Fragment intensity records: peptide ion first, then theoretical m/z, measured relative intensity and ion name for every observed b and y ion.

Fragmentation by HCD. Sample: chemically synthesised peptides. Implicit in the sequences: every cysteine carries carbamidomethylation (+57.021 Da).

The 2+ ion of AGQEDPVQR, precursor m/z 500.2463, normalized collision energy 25
175.119 : 230 "y1", 257.124 : 360 "b3", 303.178 : 200 "y2", 386.167 : 160 "b4"
436.217 : 260 "y7^2", 464.728 : 190 "y8^2", 499.299 : 1000 "y4", 501.194 : 260 "b5"
614.326 : 530 "y5", 743.368 : 530 "y6", 871.427 : 100 "y7"

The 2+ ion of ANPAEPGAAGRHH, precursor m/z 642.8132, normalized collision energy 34
156.077 : 80 "y1", 186.087 : 80 "b2", 283.140 : 100 "b3", 354.177 : 160 "b4"
401.707 : 120 "y8^2", 483.220 : 60 "b5", 550.273 : 220 "y11^2", 577.295 : 70 "y5"
648.332 : 70 "y6", 802.407 : 1000 "y8", 931.449 : 180 "y9", 1099.539 : 80 "y11"

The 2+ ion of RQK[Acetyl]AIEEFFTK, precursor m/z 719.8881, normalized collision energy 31
147.113 : 340 "y1", 248.160 : 700 "y2", 285.167 : 20 "b2", 320.200 : 40 "b5^2"
384.722 : 80 "b6^2", 395.229 : 320 "y3", 449.243 : 170 "b7^2", 455.272 : 50 "b3"
522.777 : 80 "b8^2", 526.310 : 100 "b4", 542.297 : 220 "y4", 596.311 : 20 "b9^2"
639.394 : 260 "b5", 646.835 : 100 "b10^2", 671.340 : 90 "y5", 768.436 : 370 "b6"
800.383 : 50 "y6", 897.479 : 1000 "b7", 913.467 : 20 "y7", 984.504 : 20 "y8"
1044.547 : 840 "b8", 1154.609 : 20 "y9", 1191.616 : 550 "b9", 1292.663 : 190 "b10"

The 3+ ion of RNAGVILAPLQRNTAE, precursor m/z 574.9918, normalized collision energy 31
148.060 : 130 "y1", 219.098 : 50 "y2", 306.185 : 140 "b6^2", 362.727 : 170 "b7^2"
398.245 : 40 "b8^2", 399.210 : 20 "b4", 464.746 : 520 "y8^2", 498.278 : 390 "b5"
500.265 : 90 "y9^2", 590.289 : 60 "y5", 611.362 : 970 "b6", 645.394 : 20 "b12^2"
702.415 : 30 "b13^2", 718.348 : 200 "y6", 724.446 : 480 "b7", 752.939 : 90 "b14^2"
788.458 : 140 "b15^2", 795.484 : 500 "b8", 831.432 : 120 "y7", 928.485 : 1000 "y8"
999.522 : 150 "y9", 1112.606 : 40 "y10"

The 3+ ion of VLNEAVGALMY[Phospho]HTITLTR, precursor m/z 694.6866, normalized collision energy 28
175.119 : 70 "y1", 213.160 : 310 "b2", 276.167 : 30 "y2", 327.203 : 130 "b3"
389.251 : 40 "y3", 456.245 : 60 "b4", 490.298 : 160 "y4", 527.282 : 80 "b5"
542.763 : 50 "y8^2", 603.382 : 40 "y5", 608.283 : 110 "y9^2", 664.825 : 250 "y10^2"
700.344 : 120 "y11^2", 704.430 : 100 "y6", 728.855 : 1000 "y12^2", 778.389 : 640 "y13^2"
813.907 : 560 "y14^2", 841.489 : 180 "y7", 878.429 : 150 "y15^2", 935.450 : 750 "y16^2"
991.992 : 120 "y17^2", 1084.519 : 130 "y8", 1215.559 : 130 "y9", 1328.643 : 90 "y10"
1399.680 : 30 "y11", 1456.702 : 100 "y12"

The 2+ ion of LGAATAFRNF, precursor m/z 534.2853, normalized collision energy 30
166.086 : 40 "y1", 171.113 : 700 "b2", 242.150 : 800 "b3", 280.129 : 20 "y2"
313.187 : 140 "b4", 378.195 : 60 "y6^2", 414.235 : 50 "b5", 436.230 : 130 "y3"
477.743 : 180 "y9^2", 583.299 : 430 "y4", 654.336 : 580 "y5", 755.383 : 1000 "y6"
788.441 : 30 "b8", 826.421 : 700 "y7", 897.458 : 260 "y8", 902.484 : 30 "b9"
954.479 : 630 "y9"

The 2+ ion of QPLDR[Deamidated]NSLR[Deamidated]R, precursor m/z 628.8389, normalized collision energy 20
175.119 : 430 "y1", 226.119 : 20 "b2", 332.204 : 300 "y2", 339.203 : 60 "b3"
402.228 : 20 "y6^2", 445.288 : 120 "y3", 454.230 : 30 "b4", 459.741 : 190 "y7^2"
516.283 : 340 "y8^2", 532.320 : 390 "y4", 564.810 : 110 "y9^2", 611.315 : 1000 "b5"
646.363 : 760 "y5", 803.448 : 180 "y6", 918.475 : 110 "y7", 1031.559 : 30 "y8"
1082.559 : 20 "b9"

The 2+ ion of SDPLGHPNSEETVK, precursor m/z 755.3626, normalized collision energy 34
147.113 : 250 "y1", 203.066 : 50 "b2", 246.181 : 110 "y2", 300.119 : 130 "b3"
347.229 : 110 "y3", 452.225 : 30 "y8^2", 470.225 : 70 "b5", 476.271 : 90 "y4"
520.754 : 80 "y9^2", 549.265 : 90 "y10^2", 605.314 : 30 "y5", 605.807 : 60 "y11^2"
607.283 : 200 "b6", 654.333 : 420 "y12^2", 692.346 : 80 "y6", 806.389 : 70 "y7"
818.379 : 10 "b8", 903.442 : 1000 "y8", 1034.454 : 30 "b10", 1040.501 : 70 "y9"
1097.522 : 200 "y10", 1163.496 : 60 "b11", 1210.606 : 40 "y11", 1264.544 : 40 "b12"
1307.659 : 10 "y12"

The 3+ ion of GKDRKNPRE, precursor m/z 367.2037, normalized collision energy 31
186.124 : 50 "b2", 201.111 : 20 "y3^2", 293.177 : 20 "b5^2", 301.151 : 20 "b3"
304.162 : 20 "y2", 322.180 : 10 "y5^2", 350.198 : 40 "b6^2", 400.230 : 270 "y6^2"
401.214 : 210 "y3", 457.252 : 20 "b4", 457.744 : 1000 "y7^2", 515.257 : 70 "y4"
521.791 : 50 "y8^2", 585.347 : 10 "b5", 643.352 : 40 "y5"

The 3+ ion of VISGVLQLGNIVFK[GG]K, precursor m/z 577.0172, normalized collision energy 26
147.113 : 70 "y1", 213.160 : 480 "b2", 300.192 : 50 "b3", 318.197 : 20 "y4^2"
357.213 : 130 "b4", 374.739 : 10 "y5^2", 389.251 : 90 "y2", 431.761 : 10 "y6^2"
456.282 : 90 "b5", 460.272 : 20 "y7^2", 516.814 : 30 "y8^2", 536.319 : 350 "y3"
569.366 : 40 "b6", 580.843 : 50 "y9^2", 635.388 : 420 "y4", 637.385 : 170 "y10^2"
686.919 : 20 "y11^2", 697.424 : 80 "b7", 715.430 : 70 "y12^2", 748.472 : 70 "y5"
758.946 : 1000 "y13^2", 810.508 : 30 "b8", 815.488 : 100 "y14^2", 862.515 : 100 "y6"
867.530 : 20 "b9", 919.536 : 390 "y7", 981.573 : 100 "b10", 1032.620 : 210 "y8"
1094.657 : 40 "b11", 1160.679 : 70 "y9", 1273.763 : 20 "y10", 1372.831 : 20 "y11"

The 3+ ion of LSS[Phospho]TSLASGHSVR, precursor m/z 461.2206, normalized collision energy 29
175.119 : 210 "y1", 201.123 : 60 "b2", 249.643 : 50 "y4^2", 274.187 : 30 "y2"
278.154 : 50 "y5^2", 321.670 : 90 "y6^2", 357.188 : 170 "y7^2", 361.219 : 170 "y3"
413.730 : 140 "y8^2", 457.246 : 210 "y9^2", 498.278 : 130 "y4", 507.770 : 160 "y10^2"
555.300 : 310 "y5", 642.332 : 740 "y6", 713.369 : 1000 "y7", 826.453 : 260 "y8"
913.485 : 260 "y9"

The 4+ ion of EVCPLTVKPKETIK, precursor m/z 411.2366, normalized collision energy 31
147.113 : 430 "y1", 229.118 : 30 "b2", 260.197 : 70 "y2", 348.553 : 30 "y9^3"
358.221 : 300 "y6^2", 361.245 : 90 "y3", 386.248 : 10 "y10^3", 389.149 : 90 "b3"
418.599 : 1000 "y11^3", 422.269 : 390 "y7^2", 471.803 : 130 "y8^2", 471.943 : 290 "y12^3"
486.202 : 20 "b4", 490.287 : 100 "y4", 522.327 : 990 "y9^2", 578.869 : 570 "y10^2"
618.382 : 160 "y5", 627.395 : 230 "y11^2", 715.435 : 780 "y6", 843.530 : 170 "y7"
942.598 : 30 "y8", 1043.646 : 20 "y9"

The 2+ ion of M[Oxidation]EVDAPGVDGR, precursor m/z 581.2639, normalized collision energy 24
232.140 : 120 "y2", 277.085 : 500 "b2", 300.659 : 30 "y6^2", 347.167 : 100 "y3"
376.154 : 570 "b3", 446.236 : 10 "y4", 491.181 : 180 "b4", 503.257 : 60 "y5"
562.218 : 300 "b5", 600.310 : 1000 "y6", 671.347 : 320 "y7", 786.374 : 830 "y8"
815.360 : 40 "b8", 885.442 : 460 "y9", 930.387 : 20 "b9", 1014.485 : 60 "y10"